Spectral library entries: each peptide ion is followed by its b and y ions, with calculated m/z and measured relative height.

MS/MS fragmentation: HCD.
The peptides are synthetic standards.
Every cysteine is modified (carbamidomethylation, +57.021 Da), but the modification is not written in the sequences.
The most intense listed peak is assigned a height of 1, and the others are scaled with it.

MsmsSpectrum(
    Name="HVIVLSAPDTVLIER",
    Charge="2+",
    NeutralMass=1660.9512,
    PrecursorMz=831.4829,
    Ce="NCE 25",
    peak_list={175.119: (0.03, "y1"), 237.135: (1.00, "b2"), 350.219: (0.47, "b3"), 449.287: (0.57, "b4"), 562.371: (0.48, "b5"), 649.403: (0.19, "b6"), 720.440: (0.25, "b7"), 730.446: (0.08, "y6"), 942.525: (0.83, "y8"), 1013.563: (0.42, "y9"), 1100.595: (0.84, "y10"), 1213.679: (0.47, "y11"), 1312.747: (0.44, "y12"), 1425.831: (0.74, "y13"), 1524.900: (0.03, "y14")}
)

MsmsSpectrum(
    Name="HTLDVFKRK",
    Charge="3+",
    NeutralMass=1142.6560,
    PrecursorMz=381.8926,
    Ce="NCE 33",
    peak_list={147.113: (0.05, "y1"), 216.158: (0.02, "y3 2+"), 239.114: (0.51, "b2"), 289.692: (0.25, "y4 2+"), 303.214: (0.56, "y2"), 339.227: (0.19, "y5 2+"), 352.198: (0.13, "b3"), 396.740: (0.09, "y6 2+"), 431.309: (0.82, "y3"), 453.282: (0.08, "y7 2+"), 467.225: (0.94, "b4"), 499.283: (0.04, "b8 2+"), 503.806: (0.08, "y8 2+"), 566.293: (0.15, "b5"), 578.377: (1.00, "y4"), 677.446: (0.16, "y5"), 792.473: (0.30, "y6"), 905.557: (0.02, "y7")}
)

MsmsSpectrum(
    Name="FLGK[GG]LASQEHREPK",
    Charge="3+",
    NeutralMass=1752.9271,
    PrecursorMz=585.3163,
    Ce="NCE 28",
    peak_list={244.166: (0.05, "y2"), 261.160: (0.09, "b2"), 333.688: (0.01, "y5 2+"), 505.754: (0.02, "y8 2+"), 529.309: (0.01, "y4"), 541.273: (0.06, "y9 2+"), 560.319: (0.02, "b4"), 597.815: (0.12, "y10 2+"), 666.368: (0.02, "y5"), 673.403: (0.01, "b5"), 691.370: (0.01, "b11 2+"), 718.884: (0.09, "y11 2+"), 747.395: (1.00, "y12 2+"), 755.892: (0.04, "b12 2+"), 795.411: (0.02, "y6"), 803.937: (0.15, "y13 2+"), 1010.501: (0.01, "y8")}
)

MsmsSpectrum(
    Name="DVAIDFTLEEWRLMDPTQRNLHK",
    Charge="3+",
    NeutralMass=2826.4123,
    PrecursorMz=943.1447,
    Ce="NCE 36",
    peak_list={147.113: (0.11, "y1"), 215.103: (1.00, "b2"), 284.172: (0.07, "y2"), 286.140: (0.93, "b3"), 399.224: (0.06, "b4"), 497.283: (0.26, "y8 2+"), 511.299: (0.02, "y4"), 514.251: (0.03, "b5"), 661.319: (0.01, "b6"), 754.909: (0.02, "y12 2+"), 795.458: (0.02, "y6"), 847.949: (0.12, "y13 2+"), 896.506: (0.02, "y7"), 912.470: (0.06, "y14 2+"), 976.992: (0.06, "y15 2+"), 993.559: (0.67, "y8"), 1033.534: (0.11, "y16 2+"), 1084.057: (0.14, "y17 2+"), 1108.586: (0.03, "y9"), 1157.592: (0.17, "y18 2+"), 1215.105: (0.36, "y19 2+"), 1216.089: (0.26, "b20 2+"), 1271.647: (0.10, "y20 2+"), 1272.631: (0.13, "b21 2+"), 1307.166: (0.11, "y21 2+")}
)

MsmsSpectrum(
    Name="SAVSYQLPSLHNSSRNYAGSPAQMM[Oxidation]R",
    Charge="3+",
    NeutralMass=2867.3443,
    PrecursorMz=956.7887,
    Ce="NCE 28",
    peak_list={159.076: (0.15, "b2"), 175.119: (0.15, "y1"), 258.145: (0.17, "b3"), 345.177: (0.17, "b4"), 508.240: (0.05, "b5"), 636.299: (0.10, "b6"), 749.383: (0.15, "b7"), 843.378: (0.10, "y15 2+"), 893.397: (0.10, "y8"), 911.907: (0.07, "y16 2+"), 964.434: (0.05, "y9"), 1011.965: (0.07, "y18 2+"), 1060.492: (1.00, "y19 2+"), 1117.034: (0.22, "y20 2+"), 1127.497: (0.10, "y10"), 1181.063: (0.15, "y21 2+"), 1241.540: (0.10, "y11"), 1262.595: (0.07, "y22 2+"), 1274.106: (0.10, "b24 2+"), 1306.111: (0.12, "y23 2+")}
)

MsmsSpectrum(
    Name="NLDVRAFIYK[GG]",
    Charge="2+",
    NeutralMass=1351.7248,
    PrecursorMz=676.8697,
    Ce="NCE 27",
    peak_list={228.134: (0.18, "b2"), 261.156: (0.79, "y1"), 343.161: (0.09, "b3"), 424.219: (1.00, "y2"), 442.230: (0.02, "b4"), 505.793: (0.02, "y7 2+"), 537.303: (0.13, "y3"), 563.306: (0.04, "y8 2+"), 598.331: (0.08, "b5"), 619.848: (0.64, "y9 2+"), 669.368: (0.06, "b6"), 684.372: (0.03, "y4"), 755.409: (0.04, "y5"), 816.436: (0.25, "b7"), 911.510: (0.13, "y6"), 929.520: (0.94, "b8"), 1010.578: (0.14, "y7"), 1092.584: (0.74, "b9"), 1125.605: (0.40, "y8"), 1238.689: (0.02, "y9")}
)

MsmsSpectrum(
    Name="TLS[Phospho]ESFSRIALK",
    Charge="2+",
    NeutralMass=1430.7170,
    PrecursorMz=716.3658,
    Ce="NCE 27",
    peak_list={147.113: (0.96, "y1"), 215.139: (0.40, "b2"), 260.197: (0.68, "y2"), 331.234: (0.30, "y3"), 382.137: (0.13, "b3"), 444.318: (0.15, "y4"), 525.801: (0.61, "y9 2+"), 586.771: (0.24, "b10 2+"), 600.419: (0.08, "y5"), 609.300: (1.00, "y10 2+"), 643.313: (0.07, "b11 2+"), 687.451: (0.32, "y6"), 834.520: (0.25, "y7"), 921.552: (0.66, "y8"), 988.414: (0.17, "b8"), 1050.594: (0.35, "y9"), 1101.498: (0.16, "b9"), 1172.535: (0.33, "b10"), 1217.593: (0.28, "y10"), 1285.619: (0.33, "b11")}
)

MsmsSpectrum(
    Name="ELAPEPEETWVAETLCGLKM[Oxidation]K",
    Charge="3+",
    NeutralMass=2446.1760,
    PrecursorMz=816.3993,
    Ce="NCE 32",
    peak_list={147.113: (0.14, "y1"), 243.134: (0.66, "b2"), 268.167: (0.17, "y4 2+"), 294.148: (0.17, "y2"), 314.171: (0.10, "b3"), 422.243: (0.17, "y3"), 583.799: (0.06, "y10 2+"), 592.349: (0.13, "y5"), 633.333: (0.08, "y11 2+"), 637.319: (0.13, "b6"), 726.373: (0.11, "y12 2+"), 752.379: (0.27, "y6"), 776.897: (0.09, "y13 2+"), 841.418: (0.12, "y14 2+"), 865.463: (0.11, "y7"), 905.939: (0.10, "y15 2+"), 954.466: (1.00, "y16 2+"), 966.511: (0.19, "y8"), 1018.987: (0.08, "y17 2+"), 1067.513: (0.30, "y18 2+"), 1095.554: (0.14, "y9"), 1103.032: (0.09, "y19 2+"), 1166.591: (0.40, "y10"), 1265.659: (0.21, "y11"), 1451.739: (0.12, "y12")}
)

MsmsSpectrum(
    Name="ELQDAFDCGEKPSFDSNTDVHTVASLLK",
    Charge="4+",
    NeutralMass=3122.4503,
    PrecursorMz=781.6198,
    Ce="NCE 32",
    peak_list={147.113: (0.77, "y1"), 243.134: (0.28, "b2"), 260.197: (0.37, "y2"), 371.193: (0.10, "b3"), 373.281: (0.06, "y3"), 434.766: (0.44, "y8 2+"), 460.313: (0.13, "y4"), 484.300: (0.38, "y9 2+"), 486.219: (0.06, "b4"), 531.350: (0.27, "y5"), 541.814: (0.08, "y10 2+"), 557.257: (0.05, "b5"), 592.338: (0.17, "y11 2+"), 610.979: (0.11, "y17 3+"), 630.419: (0.26, "y6"), 649.359: (0.06, "y12 2+"), 653.678: (0.06, "y18 3+"), 692.875: (0.29, "y13 2+"), 704.325: (0.06, "b6"), 715.699: (0.09, "y20 3+"), 731.466: (0.67, "y7"), 750.389: (0.23, "y14 2+"), 769.042: (0.40, "y21 3+"), 807.385: (0.43, "y22 3+"), 823.923: (0.17, "y15 2+"), 856.408: (0.50, "y23 3+"), 867.439: (0.17, "y16 2+"), 868.525: (0.53, "y8"), 880.087: (0.32, "y24 3+"), 915.965: (1.00, "y17 2+"), 918.429: (0.42, "y25 3+"), 955.427: (0.42, "b26 3+"), 967.594: (0.10, "y9"), 980.013: (0.21, "y18 2+"), 1073.045: (0.15, "y20 2+"), 1082.620: (0.24, "y10"), 1153.060: (0.07, "y21 2+"), 1183.668: (0.12, "y11"), 1210.574: (0.19, "y22 2+"), 1293.542: (0.06, "b11"), 1297.711: (0.08, "y12"), 1319.626: (0.06, "y24 2+"), 1384.743: (0.09, "y13"), 1830.923: (0.05, "y17")}
)

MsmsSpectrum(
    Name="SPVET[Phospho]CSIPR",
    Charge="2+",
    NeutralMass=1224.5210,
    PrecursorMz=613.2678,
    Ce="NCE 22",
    peak_list={175.119: (0.09, "y1"), 185.092: (0.18, "b2"), 272.172: (1.00, "y2"), 284.160: (0.23, "b3"), 385.256: (0.11, "y3"), 413.203: (0.24, "b4"), 472.288: (0.07, "y4"), 521.225: (0.29, "y8 2+"), 569.752: (0.30, "y9 2+"), 632.318: (0.18, "y5"), 813.332: (0.19, "y6"), 942.375: (0.38, "y7"), 954.364: (0.19, "b8"), 1041.443: (0.29, "y8"), 1051.417: (0.05, "b9")}
)

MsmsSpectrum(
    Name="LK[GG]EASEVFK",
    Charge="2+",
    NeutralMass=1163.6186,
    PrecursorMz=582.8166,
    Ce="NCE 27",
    peak_list={147.113: (0.13, "y1"), 294.181: (0.21, "y2"), 356.229: (0.17, "b2"), 393.250: (0.08, "y3"), 485.272: (0.10, "b3"), 522.292: (0.03, "y4"), 526.275: (0.47, "y8 2+"), 556.309: (0.03, "b4"), 609.324: (0.09, "y5"), 643.341: (0.02, "b5"), 680.361: (0.26, "y6"), 772.384: (0.07, "b6"), 809.404: (1.00, "y7"), 871.452: (0.14, "b7"), 1018.520: (0.07, "b8"), 1051.542: (0.10, "y8")}
)

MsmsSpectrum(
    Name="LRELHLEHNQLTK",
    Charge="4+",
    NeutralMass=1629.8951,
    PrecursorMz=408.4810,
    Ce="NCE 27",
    peak_list={147.113: (0.40, "y1"), 248.160: (0.58, "y2"), 270.192: (0.10, "b2"), 302.177: (0.12, "y5 2+"), 325.193: (0.50, "b5 2+"), 343.526: (0.31, "b8 3+"), 361.245: (0.44, "y3"), 370.706: (0.21, "y6 2+"), 373.868: (0.21, "y9 3+"), 381.540: (0.52, "b9 3+"), 381.735: (0.12, "b6 2+"), 399.235: (0.58, "b3"), 411.563: (0.33, "y10 3+"), 424.227: (1.00, "b10 3+"), 435.227: (0.08, "y7 2+"), 446.256: (0.40, "b7 2+"), 461.921: (0.08, "b11 3+"), 489.303: (0.17, "y4"), 491.769: (0.46, "y8 2+"), 495.604: (0.13, "b12 3+"), 506.611: (0.04, "y12 3+"), 512.319: (0.37, "b4"), 514.785: (0.81, "b8 2+"), 560.299: (0.17, "y9 2+"), 571.807: (0.73, "b9 2+"), 603.346: (0.29, "y5"), 635.836: (0.69, "b10 2+"), 649.378: (0.23, "b5"), 692.378: (0.12, "b11 2+"), 740.405: (0.08, "y6"), 762.462: (0.12, "b6"), 869.448: (0.04, "y7"), 891.505: (0.40, "b7")}
)

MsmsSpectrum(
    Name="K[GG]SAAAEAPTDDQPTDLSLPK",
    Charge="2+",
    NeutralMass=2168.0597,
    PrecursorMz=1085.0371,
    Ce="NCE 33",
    peak_list={147.113: (0.07, "y1"), 244.166: (0.60, "y2"), 330.177: (0.13, "b2"), 357.250: (0.10, "y3"), 401.214: (0.27, "b3"), 444.282: (0.14, "y4"), 472.251: (0.32, "b4"), 543.289: (0.28, "b5"), 557.366: (0.25, "y5"), 672.331: (0.33, "b6"), 713.857: (0.06, "y13 2+"), 743.368: (0.55, "b7"), 870.493: (0.42, "y8"), 998.552: (0.21, "y9"), 1056.496: (0.06, "b10"), 1113.579: (0.14, "y10"), 1171.523: (0.04, "b11"), 1228.606: (0.07, "y11"), 1299.581: (0.13, "b12"), 1329.653: (0.06, "y12"), 1426.706: (1.00, "y13"), 1497.743: (0.31, "y14"), 1626.786: (0.13, "y15"), 1697.823: (0.13, "y16"), 1768.860: (0.08, "y17"), 1926.929: (0.05, "y19")}
)

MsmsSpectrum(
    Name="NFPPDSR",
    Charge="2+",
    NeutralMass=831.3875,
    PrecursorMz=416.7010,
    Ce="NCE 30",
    peak_list={175.119: (0.21, "y1"), 237.619: (0.05, "y4 2+"), 262.119: (0.07, "b2"), 262.151: (0.52, "y2"), 286.145: (0.65, "y5 2+"), 359.171: (0.04, "b3"), 359.680: (0.01, "y6 2+"), 377.178: (0.08, "y3"), 474.231: (0.50, "y4"), 571.283: (1.00, "y5"), 718.352: (0.04, "y6")}
)